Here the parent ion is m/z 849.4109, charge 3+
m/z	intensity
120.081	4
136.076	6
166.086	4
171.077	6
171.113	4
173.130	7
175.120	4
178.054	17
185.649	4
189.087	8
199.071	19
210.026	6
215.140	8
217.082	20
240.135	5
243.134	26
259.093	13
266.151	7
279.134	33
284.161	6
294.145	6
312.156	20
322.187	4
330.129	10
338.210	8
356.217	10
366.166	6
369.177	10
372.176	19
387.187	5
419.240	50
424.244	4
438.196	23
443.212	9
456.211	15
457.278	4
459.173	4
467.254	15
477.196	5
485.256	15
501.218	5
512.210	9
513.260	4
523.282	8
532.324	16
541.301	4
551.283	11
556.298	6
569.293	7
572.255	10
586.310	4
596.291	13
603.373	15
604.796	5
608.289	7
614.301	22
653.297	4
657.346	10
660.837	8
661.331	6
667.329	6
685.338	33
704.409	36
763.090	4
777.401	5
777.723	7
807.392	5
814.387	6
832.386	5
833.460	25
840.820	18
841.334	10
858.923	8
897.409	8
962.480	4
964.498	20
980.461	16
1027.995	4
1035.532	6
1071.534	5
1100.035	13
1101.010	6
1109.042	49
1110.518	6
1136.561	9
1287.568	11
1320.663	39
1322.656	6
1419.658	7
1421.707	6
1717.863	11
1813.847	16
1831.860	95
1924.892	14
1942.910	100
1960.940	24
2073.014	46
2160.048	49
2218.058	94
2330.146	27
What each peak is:
m/z 175.120: y1
m/z 322.187: y2
m/z 419.240: y3
m/z 532.324: y4
m/z 603.373: y5
m/z 704.409: y6
m/z 833.460: y7
m/z 964.498: y8
m/z 1035.532: y9
m/z 1136.561: y10
m/z 1320.663: y12
m/z 660.837: y12++
m/z 1421.707: y13
m/z 858.923: y16++
m/z 1831.860: y17
m/z 980.461: y18++
m/z 2073.014: y19
m/z 2160.048: y20
m/z 1109.042: y21++
m/z 2330.146: y22
m/z 217.082: b2
m/z 387.187: b4
m/z 1813.847: y17-H2O
m/z 1942.910: y18-NH3
m/z 1027.995: y19-H2O++
m/z 1071.534: y20-H2O++
m/z 1100.035: y21-H2O++
m/z 199.071: b2-H2O
m/z 312.156: b3-H2O
m/z 369.177: b4-H2O
m/z 456.211: b5-H2O
m/z 569.293: b6-H2O
m/z 653.297: b13-H2O++
m/z 189.087: a2
m/z 171.113: internal-IG
m/z 120.081: imm(F)
Interpretation: ESIGSLQN[Deamidated]GTHTPSTAMETAIPFR
Probability correct: 98%
Alternatives: n/a
Modified residues: deamidation on N8 | Formula: C108H172N30O39S | Intensity explained: 53% | Protein match: Poly(A) RNA polymerase, mitochondrial (MTPAP, Q9NVV4) | Protein's organism: Homo sapiens | Precursor neutral mass: 2545.211 Da | Stretches of unproven order: E1-S2, G9-H11, P13-S14

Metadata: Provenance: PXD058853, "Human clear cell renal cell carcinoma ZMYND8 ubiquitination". The material is from Homo sapiens. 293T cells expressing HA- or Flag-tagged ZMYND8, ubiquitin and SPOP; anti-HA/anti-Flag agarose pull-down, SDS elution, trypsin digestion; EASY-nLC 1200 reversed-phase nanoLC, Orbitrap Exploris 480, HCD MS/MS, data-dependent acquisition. Peptides were generated by digestion with trypsin. Note that fragments of known charge are reported as if singly charged.